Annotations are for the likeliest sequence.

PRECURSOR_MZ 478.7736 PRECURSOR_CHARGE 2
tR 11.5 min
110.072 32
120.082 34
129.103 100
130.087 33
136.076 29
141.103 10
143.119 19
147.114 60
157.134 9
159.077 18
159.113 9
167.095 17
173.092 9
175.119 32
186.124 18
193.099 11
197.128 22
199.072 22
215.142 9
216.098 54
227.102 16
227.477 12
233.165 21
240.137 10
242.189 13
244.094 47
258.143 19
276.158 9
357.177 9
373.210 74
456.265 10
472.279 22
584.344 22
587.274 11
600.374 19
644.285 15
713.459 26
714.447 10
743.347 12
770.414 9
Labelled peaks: 147.114 = y1 +K | 276.158 = y2 +E | 373.210 = y3 +P | 472.279 = y4 +V | 600.374 = y5 +K | 713.459 = y6 +I | 244.094 = b2 +(cam)-GE | 357.177 = b3 +I | 584.344 = b5 +KV | 129.103 = y1-H2O | 130.087 = y1-NH3 | 258.143 = y2-H2O | 216.098 = a2 | 197.128 = int VP | 227.102 = int PE | 242.189 = int IK
Possible identities: {"(cam)-GEIKVPEK": 0.65, "GE(cam)IKVPEK": 0.10, "something else": 0.25}
Too few site-determining ions to place the modification firmly.
Observed mass: 955.533 Da

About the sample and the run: Proteolysis was carried out with trypsin. Spectra were recorded on Q Exactive HF using HCD fragmentation.